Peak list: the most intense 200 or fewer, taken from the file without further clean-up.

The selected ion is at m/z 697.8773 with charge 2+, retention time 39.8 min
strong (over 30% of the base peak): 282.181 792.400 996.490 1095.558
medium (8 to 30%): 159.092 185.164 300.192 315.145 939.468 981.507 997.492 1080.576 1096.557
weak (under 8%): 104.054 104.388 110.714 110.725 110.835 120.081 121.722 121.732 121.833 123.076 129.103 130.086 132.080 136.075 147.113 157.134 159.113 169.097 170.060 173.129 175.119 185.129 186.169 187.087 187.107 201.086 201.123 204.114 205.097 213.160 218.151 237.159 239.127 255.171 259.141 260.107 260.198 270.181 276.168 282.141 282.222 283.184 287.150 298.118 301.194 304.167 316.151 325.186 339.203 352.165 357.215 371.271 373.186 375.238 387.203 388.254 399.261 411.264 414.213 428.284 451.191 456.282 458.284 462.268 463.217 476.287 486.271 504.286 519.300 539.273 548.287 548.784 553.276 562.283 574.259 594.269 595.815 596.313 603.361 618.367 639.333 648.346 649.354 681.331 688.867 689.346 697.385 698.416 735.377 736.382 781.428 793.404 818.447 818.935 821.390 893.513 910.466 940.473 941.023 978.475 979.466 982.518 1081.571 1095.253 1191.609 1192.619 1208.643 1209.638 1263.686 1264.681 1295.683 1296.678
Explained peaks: {"175.12": "y1", "276.17": "y2", "375.24": "y3", "462.27": "y4", "648.35": "y5", "735.38": "y6", "792.40": "y7", "939.47": "y8", "996.49": "y9", "1095.56": "y10", "548.29": "y10++", "1208.64": "y11", "1295.68": "y12", "187.11": "b2", "300.19": "b3", "399.26": "b4", "456.28": "b5", "259.14": "y2-NH3", "978.48": "y9-H2O", "979.47": "y9-NH3", "539.27": "y10-H2O++", "1191.61": "y11-NH3", "595.82": "y11-H2O++", "639.33": "y12-H2O++", "169.10": "b2-H2O", "282.18": "b3-H2O", "159.11": "a2", "428.28": "a5", "688.87": "p-H2O++", "173.13": "int. SL-CO", "185.16": "int. LV-CO", "201.12": "int. SL", "205.10": "int. GF", "213.16": "int. LV", "270.18": "int. LVG", "304.17": "int. VGF", "357.22": "int. SLVG", "373.19": "int. WSV", "120.08": "immonium F", "159.09": "immonium W", "186.17": "int. LV-CO M+1", "283.18": "b3-H2O M+1", "301.19": "b3 M+1", "548.78": "y10++ M+1", "596.31": "y11-H2O++ M+1", "649.35": "y5 M+1", "736.38": "y6 M+1", "793.40": "y7 M+1", "940.47": "y8 M+1", "997.49": "y9 M+1", "1096.56": "y10 M+1", "1192.62": "y11-NH3 M+1", "1209.64": "y11 M+1", "1296.68": "y12 M+1"}
Candidate sequences:
#1 VSLVGFGSWSVTR: 0.99
Formula: C64H99N17O18
Calculated mass: 1393.7354 Da
Mass error: +3.3 ppm
Cleavages seen: 12 of 12
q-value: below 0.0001
Observed mass: 1393.740 Da
Residues whose order the peaks leave open: none

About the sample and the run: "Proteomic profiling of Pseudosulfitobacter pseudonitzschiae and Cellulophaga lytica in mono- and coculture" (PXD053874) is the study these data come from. Species in the dataset: Cellulophaga lytica and Pseudosulfitobacter pseudonitzschiae. Recorded for this sample: material: cells from agar colonies; medium: RMAR agar (1.2% agar). The proteins had been digested by trypsin. Setup: Orbitrap Exploris 480, HCD.